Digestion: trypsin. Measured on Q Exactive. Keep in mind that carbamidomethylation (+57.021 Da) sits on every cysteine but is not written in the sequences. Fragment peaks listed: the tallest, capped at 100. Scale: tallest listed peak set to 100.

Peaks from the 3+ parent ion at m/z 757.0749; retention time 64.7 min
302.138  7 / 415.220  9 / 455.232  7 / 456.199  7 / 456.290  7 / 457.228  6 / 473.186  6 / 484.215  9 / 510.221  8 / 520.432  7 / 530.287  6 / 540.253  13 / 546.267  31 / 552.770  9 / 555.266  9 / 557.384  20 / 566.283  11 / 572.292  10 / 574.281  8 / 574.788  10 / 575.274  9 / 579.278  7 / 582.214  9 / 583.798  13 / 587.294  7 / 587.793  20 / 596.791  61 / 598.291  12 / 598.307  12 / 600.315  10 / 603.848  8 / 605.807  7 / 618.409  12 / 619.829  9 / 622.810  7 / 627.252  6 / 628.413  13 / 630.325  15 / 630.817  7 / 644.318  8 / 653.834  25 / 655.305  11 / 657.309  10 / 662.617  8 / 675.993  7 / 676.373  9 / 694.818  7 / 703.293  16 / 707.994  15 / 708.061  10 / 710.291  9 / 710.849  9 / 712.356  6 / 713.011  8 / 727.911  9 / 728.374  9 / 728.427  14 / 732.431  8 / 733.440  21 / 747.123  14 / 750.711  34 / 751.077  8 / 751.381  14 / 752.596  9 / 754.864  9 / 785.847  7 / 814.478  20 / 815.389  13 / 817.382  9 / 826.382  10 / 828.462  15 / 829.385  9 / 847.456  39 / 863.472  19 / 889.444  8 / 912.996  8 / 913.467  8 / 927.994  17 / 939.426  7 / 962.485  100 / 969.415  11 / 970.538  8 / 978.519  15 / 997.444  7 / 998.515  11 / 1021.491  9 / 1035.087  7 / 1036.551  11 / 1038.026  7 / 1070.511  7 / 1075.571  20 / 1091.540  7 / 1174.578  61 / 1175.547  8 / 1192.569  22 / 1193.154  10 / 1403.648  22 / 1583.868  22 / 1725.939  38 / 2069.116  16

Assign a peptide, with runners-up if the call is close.
* AELTEAAEAQKAELGEALGLVR | 99%

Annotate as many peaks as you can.
y(17) 1725.939, y(15) 1583.868, y(5) 557.384, y(8) 814.478, y(17)++ 863.472, y(18)++ 927.994, y(20) 2069.116, y(19)++ 978.519, b(8) 815.389, y(6) 628.413, b(12)-H2O++ 598.307, b(20)++ 998.515, b(14)++ 728.374, b(4) 415.220, y(14)++ 727.911, precursor-H2O+++ 751.077, b(18)++ 913.467, b(10)-NH3 997.444